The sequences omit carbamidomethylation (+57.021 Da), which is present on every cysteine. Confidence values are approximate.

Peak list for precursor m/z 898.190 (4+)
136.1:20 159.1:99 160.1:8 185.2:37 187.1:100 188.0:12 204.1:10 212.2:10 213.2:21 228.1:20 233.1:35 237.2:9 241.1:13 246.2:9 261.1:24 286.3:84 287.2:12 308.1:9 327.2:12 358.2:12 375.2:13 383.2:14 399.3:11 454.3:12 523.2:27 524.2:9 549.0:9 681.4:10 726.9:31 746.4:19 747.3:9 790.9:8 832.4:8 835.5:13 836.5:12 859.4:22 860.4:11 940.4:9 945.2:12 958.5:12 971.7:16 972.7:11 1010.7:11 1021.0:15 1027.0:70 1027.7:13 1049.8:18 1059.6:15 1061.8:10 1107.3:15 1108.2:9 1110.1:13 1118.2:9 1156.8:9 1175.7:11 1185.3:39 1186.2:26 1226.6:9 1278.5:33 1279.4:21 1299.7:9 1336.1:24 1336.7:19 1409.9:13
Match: SVVINPYFDWGVDRPPSHDYADTVIYEAHVK
Confidence: 99%
Chemical formula: C166H237N41O49; Intensity explained: 41%; Backbone bonds with an ion: 16 of 30; Protein's organism: Mycolicibacterium smegmatis
Fragment matches: 246.2 -> y2 | 383.2 -> y3 | 454.3 -> y4 | 746.4 -> y6 | 859.4 -> y7 | 958.5 -> y8 | 1059.6 -> y9 | 971.7 -> y17^2 | 1049.8 -> y18^2 | 1107.3 -> y19^2 | 1156.8 -> y20^2 | 1185.3 -> y21^2 | 1336.1 -> y23^2 | 187.1 -> b2 | 286.3 -> b3 | 399.3 -> b4 | 228.1 -> y2-18 or y4^2 | 1278.5 -> b11 or y22^2 | 136.1 -> immonium Y | 747.3 -> y6 M+1 | 860.4 -> y7 M+1

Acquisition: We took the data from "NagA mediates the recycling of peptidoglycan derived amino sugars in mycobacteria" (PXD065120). The sample was taken from Mycolicibacterium smegmatis. Sample conditions: material: whole cells; medium: Middlebrook 7H9; time: mid-exponential phase (OD600 0.8); genotype: wild type. Protease used: trypsin. The instrument in this experiment was Orbitrap Fusion. Fragment m/z values are accurate only to about 0.5.